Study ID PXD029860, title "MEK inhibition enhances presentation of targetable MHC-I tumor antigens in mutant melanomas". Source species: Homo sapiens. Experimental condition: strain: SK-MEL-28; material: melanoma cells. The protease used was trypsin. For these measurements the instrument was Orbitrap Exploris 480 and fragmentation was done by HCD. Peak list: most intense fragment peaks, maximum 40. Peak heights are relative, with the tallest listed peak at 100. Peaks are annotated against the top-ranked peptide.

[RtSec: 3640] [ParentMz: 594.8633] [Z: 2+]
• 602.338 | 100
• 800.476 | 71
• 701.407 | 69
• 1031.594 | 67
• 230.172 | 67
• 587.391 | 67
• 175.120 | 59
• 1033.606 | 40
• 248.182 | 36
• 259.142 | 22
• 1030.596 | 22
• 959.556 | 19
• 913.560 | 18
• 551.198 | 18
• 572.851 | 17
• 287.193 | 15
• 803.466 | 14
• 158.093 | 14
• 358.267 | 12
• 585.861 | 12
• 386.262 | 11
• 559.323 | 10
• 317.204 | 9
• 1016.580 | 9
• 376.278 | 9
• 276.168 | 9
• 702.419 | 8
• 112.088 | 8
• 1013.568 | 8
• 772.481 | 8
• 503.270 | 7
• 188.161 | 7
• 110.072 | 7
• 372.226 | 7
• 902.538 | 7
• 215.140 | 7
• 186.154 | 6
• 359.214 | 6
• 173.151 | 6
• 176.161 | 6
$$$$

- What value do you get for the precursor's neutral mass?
  Taking the proton mass 1.00728 off the m/z and then multiplying by 2 gives 1187.712 Da.

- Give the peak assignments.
  - 602.34: b4
- 800.48: b6
- 701.41: b5
- 230.17: cleaved tag
- 587.39: y5
- 175.12: y1
- 259.14: y2-NH3
- 913.56: b7
- 287.19: b1
- 803.47: y7
- 158.09: y1-NH3
- 358.27: a2
- 585.86: prec-H2O++
- 386.26: b2
- 276.17: y2
- 702.42: y6
- 112.09: immonium R-NH3
- 772.48: a6
- 372.23: y3-NH3
- 902.54: y8
- 215.14: internal IT

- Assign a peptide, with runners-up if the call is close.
  1) [TMT6plex]-GVTDVVITR - 99%

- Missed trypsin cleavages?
  Count: 0.

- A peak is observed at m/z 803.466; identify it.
  m/z 803.466, ion y7, the last 7 residues (TDVVITR), charge 1+.